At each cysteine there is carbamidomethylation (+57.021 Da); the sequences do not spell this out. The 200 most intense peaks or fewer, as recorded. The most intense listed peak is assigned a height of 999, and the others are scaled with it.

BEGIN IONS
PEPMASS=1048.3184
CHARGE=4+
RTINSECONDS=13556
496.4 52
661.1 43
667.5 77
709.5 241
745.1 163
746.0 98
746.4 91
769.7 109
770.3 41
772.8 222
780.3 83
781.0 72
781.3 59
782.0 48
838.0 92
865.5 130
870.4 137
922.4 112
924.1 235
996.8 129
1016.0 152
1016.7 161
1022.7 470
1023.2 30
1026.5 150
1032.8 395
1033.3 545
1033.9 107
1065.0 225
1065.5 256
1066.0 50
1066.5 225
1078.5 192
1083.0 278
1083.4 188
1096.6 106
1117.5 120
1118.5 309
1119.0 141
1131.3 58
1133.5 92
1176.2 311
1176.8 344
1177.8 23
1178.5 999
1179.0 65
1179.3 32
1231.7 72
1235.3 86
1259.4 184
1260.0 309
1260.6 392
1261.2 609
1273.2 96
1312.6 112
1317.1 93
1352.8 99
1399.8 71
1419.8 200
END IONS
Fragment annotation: 667.5 is y12++, 1117.5 is y21++, 1260.0 is y24++ +GLD, 1065.0 is b21++, 870.4 is b8-H2O+, 1399.8 is b13-H2O+, 746.4 is a7+, 745.1 is b14++ or y21+++
Likeliest peptide: QVYLNVGNFLLGVAALGLDAVPIEGFDAAILDAEFGLKEK (uncertain)
Precursor neutral mass: 4189.244 Da

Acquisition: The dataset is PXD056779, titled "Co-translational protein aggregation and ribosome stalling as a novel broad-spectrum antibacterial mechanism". The origin of the sample is Escherichia coli. The sample: material: cells. Protease used: trypsin. The peptides were measured on LTQ Orbitrap Elite. Low-resolution MS/MS; allow 0.5 m/z on fragment masses.